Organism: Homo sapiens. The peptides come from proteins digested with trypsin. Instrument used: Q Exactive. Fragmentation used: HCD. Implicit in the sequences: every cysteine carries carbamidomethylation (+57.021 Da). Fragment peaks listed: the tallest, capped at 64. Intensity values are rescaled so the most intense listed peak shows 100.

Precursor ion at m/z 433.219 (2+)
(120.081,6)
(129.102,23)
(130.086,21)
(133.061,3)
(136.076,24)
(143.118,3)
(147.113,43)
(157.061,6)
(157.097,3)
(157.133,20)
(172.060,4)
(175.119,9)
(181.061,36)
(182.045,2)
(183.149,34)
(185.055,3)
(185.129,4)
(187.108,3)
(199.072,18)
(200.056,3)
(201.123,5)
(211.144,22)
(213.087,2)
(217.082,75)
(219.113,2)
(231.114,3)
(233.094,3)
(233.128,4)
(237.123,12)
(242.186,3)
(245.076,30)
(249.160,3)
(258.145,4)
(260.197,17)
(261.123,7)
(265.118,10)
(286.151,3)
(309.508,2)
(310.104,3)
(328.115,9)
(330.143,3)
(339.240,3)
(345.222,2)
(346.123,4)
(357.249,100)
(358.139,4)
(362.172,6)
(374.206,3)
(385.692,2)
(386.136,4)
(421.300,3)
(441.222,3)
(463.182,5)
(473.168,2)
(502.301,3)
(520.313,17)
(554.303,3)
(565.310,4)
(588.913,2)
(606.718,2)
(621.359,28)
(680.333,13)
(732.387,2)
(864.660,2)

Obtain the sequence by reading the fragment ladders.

Precursor (2+) at m/z 433.219: neutral mass 864.423 Da.

Reading from the C-terminal end, the y series starts at water plus a proton (19.018):
y1 147.113: +128.095 = K
y2 260.197: +113.084 = L/I
y3 357.249: +97.052 = P
y4 520.313: +163.064 = Y
y5 621.359: +101.046 = T
From the last y ion to the whole peptide (MH+): 244.07 = possibly D + E, or M(+15.99) + P

With a proton (1.007) as the starting point, the b ladder from the N-terminus reads:
b2 245.076: +244.069 = possibly D + E, or M(+15.99) + P
b3 346.123: +101.047 = T

Putting the steps together: <244.069>TYPLK. This is not a full sequence. Any L could be I.

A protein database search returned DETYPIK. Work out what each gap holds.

244.069 Da is DE, whose residues add up to 244.070.
Whole peptide: calculated 864.423 Da, measured 864.423.

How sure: high, 99%
Marked peaks:
129.102  y1-H2O
130.086  y1-NH3
136.076  Y immonium
147.113  y1
183.149  int. PI-CO
211.144  int. PI
217.082  a2
233.128  int. YP-CO
237.123  int. TY-CO
242.186  y2-H2O
245.076  b2
260.197  y2
261.123  int. YP
265.118  int. TY
328.115  b3-H2O
339.240  y3-H2O
346.123  b3
357.249  y3
362.172  int. TYP
374.206  int. YPI
502.301  y4-H2O
520.313  y4
621.359  y5
732.387  y6-H2O